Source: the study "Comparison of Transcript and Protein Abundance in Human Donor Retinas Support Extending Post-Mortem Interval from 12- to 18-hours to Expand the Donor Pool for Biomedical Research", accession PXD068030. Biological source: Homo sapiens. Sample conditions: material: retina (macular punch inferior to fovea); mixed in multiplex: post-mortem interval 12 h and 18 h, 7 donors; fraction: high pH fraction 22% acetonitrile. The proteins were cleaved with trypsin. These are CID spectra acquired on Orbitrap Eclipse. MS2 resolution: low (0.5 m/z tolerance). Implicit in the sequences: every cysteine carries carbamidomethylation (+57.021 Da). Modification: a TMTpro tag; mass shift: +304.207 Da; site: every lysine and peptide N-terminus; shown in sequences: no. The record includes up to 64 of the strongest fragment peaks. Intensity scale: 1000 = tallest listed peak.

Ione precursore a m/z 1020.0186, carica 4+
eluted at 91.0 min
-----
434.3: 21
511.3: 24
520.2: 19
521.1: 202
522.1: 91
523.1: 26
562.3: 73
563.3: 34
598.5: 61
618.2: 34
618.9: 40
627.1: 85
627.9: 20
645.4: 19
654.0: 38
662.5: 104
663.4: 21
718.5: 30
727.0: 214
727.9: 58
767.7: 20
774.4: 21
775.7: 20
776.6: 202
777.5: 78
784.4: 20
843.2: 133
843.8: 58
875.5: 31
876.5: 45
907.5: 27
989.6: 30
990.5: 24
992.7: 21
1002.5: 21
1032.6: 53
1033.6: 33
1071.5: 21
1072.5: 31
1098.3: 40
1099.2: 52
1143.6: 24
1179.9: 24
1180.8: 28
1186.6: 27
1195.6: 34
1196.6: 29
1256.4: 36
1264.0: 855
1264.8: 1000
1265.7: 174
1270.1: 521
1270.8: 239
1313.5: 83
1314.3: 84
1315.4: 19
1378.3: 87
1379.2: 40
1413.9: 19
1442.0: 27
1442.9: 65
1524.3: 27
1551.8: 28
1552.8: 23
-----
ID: EQ[Deamidated]PDTRYGAEVPAYPLSQVFSDISERPIDPAPAR
Confidence in the match: low, 60%
Competing matches: EQPDTR[Deamidated]YGAEVPAYPLSQVFSDISERPIDPAPAR, very low, 25%
The fragments leave the site open.
Taxon: Homo sapiens | Measured neutral mass: 4076.045 Da
Identified fragments (best match):
m/z 511.3: y5
m/z 992.7: y9
m/z 1098.3: y20^2
m/z 1179.9: y21^2
m/z 1264.0: y23^2
m/z 843.2: y23^3
m/z 1313.5: y24^2
m/z 434.3: b1
m/z 876.5: b5
m/z 1032.6: b6
m/z 1195.6: b7
m/z 598.5: b7^2
m/z 627.1: b8^2
m/z 727.0: b10^2
m/z 1551.8: b11
m/z 776.6: b11^2
m/z 662.5: b9^2 or y18^3
m/z 1033.6: b6 13C
m/z 1196.6: b7 13C
m/z 1552.8: b11 13C